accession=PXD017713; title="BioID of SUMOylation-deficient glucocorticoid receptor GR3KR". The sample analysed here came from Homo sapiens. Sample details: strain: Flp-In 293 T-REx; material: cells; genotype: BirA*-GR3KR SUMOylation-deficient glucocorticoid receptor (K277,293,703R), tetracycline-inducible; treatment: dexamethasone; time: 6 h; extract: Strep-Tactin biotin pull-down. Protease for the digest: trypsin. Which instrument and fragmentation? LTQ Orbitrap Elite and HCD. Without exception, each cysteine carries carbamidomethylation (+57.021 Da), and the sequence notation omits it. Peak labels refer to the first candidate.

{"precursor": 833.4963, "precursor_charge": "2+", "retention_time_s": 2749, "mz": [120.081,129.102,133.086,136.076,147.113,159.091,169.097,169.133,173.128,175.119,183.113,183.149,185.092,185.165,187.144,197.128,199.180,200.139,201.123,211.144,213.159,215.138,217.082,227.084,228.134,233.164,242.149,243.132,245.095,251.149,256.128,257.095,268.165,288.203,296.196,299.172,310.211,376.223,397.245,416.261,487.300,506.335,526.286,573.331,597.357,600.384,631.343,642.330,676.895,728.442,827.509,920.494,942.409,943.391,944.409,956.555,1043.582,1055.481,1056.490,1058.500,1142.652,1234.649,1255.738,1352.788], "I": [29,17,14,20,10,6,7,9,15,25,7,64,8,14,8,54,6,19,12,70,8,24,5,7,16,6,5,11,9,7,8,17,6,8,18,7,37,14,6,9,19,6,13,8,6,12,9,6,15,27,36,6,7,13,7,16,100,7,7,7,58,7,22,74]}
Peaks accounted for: 175.12 is y1+; 288.20 is y2+; 416.26 is y3+; 487.30 is y4+; 600.38 is y5+; 728.44 is y6+; 827.51 is y7+; 956.56 is y8+; 1043.58 is y9+; 1142.65 is y10+; 1255.74 is y11+; 1352.79 is y12+; 676.90 is y12++; 215.14 is b2+; 197.13 is b2-H2O+; 296.20 is b3-H2O+; 506.34 is b5-H2O+; 187.14 is a2+; 173.13 is internal-TV-CO; 183.11 is internal-TV-H2O; 183.15 is internal-PL-CO; 185.17 is internal-LV-CO; 200.14 is internal-VQ-CO; 201.12 is internal-TV; 211.14 is internal-PL; 213.16 is internal-LV; 217.08 is internal-SE; 228.13 is internal-VQ; 242.15 is internal-QI; 310.21 is internal-VPL; 397.25 is internal-PLVS; 526.29 is internal-PLVSE
Candidate peptides:
* ITVPLVSEVQIAQLR - near certain, 99%
Mods: none
Elemental formula: C75H132N20O22
Error: -2.7 ppm
Explained intensity: 73%
Cleavages seen: 13 of 14
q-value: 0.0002
From protein: Extended synaptotagmin-2 (ESYT2, A0FGR8)
Residues: 365-379
Species: Homo sapiens
Observed mass: 1664.978 Da
Stretches of unproven order: I1-T2